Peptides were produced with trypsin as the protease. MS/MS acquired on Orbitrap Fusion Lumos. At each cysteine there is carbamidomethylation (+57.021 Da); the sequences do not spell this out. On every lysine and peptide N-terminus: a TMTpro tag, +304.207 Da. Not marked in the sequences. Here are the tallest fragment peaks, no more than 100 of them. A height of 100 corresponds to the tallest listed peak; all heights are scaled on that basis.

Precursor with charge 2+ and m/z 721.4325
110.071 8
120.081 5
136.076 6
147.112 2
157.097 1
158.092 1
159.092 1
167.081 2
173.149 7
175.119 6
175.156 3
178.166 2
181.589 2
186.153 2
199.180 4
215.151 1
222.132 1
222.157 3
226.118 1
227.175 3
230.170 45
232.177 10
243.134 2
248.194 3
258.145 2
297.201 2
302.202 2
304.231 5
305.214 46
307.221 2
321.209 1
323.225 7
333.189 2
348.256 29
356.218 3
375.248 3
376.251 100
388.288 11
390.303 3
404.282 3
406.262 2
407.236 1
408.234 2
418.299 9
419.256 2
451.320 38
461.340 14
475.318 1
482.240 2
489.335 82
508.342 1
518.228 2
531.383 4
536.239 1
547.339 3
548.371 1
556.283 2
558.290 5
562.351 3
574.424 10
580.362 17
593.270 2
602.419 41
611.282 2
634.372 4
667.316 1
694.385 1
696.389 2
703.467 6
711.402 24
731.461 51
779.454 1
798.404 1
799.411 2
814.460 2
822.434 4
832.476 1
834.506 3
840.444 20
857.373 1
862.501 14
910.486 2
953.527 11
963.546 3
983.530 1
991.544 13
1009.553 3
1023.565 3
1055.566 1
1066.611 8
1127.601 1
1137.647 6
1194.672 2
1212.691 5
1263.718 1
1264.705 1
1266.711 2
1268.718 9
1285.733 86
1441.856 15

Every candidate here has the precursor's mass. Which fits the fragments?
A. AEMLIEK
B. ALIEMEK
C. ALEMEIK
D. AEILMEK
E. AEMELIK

Choice B, ALIEMEK. b and y ions matched to peaks: 6 for A, 12 for B, 6 for C, 8 for D and 4 for E.

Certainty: high
Assignments: y1 451.320; y2 580.362; y3 711.402; y4 840.444; y5 953.527; y6 1066.611; b1 376.251; b2 489.335; b3 602.419; b4 731.461; b5 862.501; b6 991.544; y2-18 562.351; y4-18 822.434; a1 348.256; a2 461.340; a3 574.424; a4 703.467; a5 834.506; a6 963.546; p 1441.856; internal-LI-28 199.180; internal-LI 227.175; internal-IE 243.134; internal-LIE 356.218; tag ion 305.214